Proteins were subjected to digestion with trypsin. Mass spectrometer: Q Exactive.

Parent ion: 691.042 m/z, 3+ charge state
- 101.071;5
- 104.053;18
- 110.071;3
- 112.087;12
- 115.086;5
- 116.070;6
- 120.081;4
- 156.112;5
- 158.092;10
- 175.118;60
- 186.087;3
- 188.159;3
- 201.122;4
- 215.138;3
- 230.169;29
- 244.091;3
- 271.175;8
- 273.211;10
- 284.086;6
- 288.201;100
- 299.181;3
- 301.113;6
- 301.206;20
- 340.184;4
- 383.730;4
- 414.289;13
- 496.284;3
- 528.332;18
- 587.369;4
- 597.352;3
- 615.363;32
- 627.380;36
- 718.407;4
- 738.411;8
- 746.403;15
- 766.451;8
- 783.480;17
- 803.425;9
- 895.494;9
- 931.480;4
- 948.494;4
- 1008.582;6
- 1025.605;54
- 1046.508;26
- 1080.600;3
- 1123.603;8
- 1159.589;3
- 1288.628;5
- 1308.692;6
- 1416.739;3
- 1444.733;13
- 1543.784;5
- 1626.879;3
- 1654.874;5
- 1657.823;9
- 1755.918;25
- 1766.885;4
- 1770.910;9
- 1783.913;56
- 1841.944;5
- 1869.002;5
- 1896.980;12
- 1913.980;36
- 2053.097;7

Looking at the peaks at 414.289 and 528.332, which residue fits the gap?
Difference 114.043, in line with asparagine (N) (residue mass 114.043).

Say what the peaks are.
175.118 = y(1), 288.201 = y(2), 627.380 = y(5), 783.480 = y(6), 1025.605 = y(8), 1543.784 = y(13), 1657.823 = y(14), 1770.910 = y(15), 301.206 = b(1), 414.289 = b(2), 528.332 = b(3), 615.363 = b(4), 746.403 = b(5), 803.425 = b(6), 931.480 = b(7), 1046.508 = b(8), 1159.589 = b(9), 1288.628 = b(10), 1444.733 = b(11), 1654.874 = b(13), 1783.913 = b(14), 1896.980 = b(15), 158.092 = y(1)-NH3, 271.175 = y(2)-NH3, 766.451 = y(6)-NH3, 383.730 = y(6)-NH3^2+, 895.494 = y(7)-NH3, 1008.582 = y(8)-NH3, 1123.603 = y(9)-NH3, 1308.692 = y(11)-NH3, 597.352 = b(4)-H2O, 1766.885 = b(14)-NH3, 273.211 = a(1), 587.369 = a(4), 718.407 = a(5), 1416.739 = a(11), 1626.879 = a(13), 1755.918 = a(14), 1869.002 = a(15), 186.087 = internal-GQ, 244.091 = internal-QD, 301.113 = internal-GQD, 340.184 = internal-PLE, 496.284 = internal-LERP, 101.071 = Q immonium, 104.053 = M immonium, 112.087 = R-NH3 immonium, 230.169 = whole tag

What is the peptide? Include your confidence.
(tmt)-ALNSMGQDLERPLELR
Assignment confidence: near certain, 99%

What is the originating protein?
Desmoglein-1 (DSG1, Q02413, Homo sapiens), residues 129 to 144.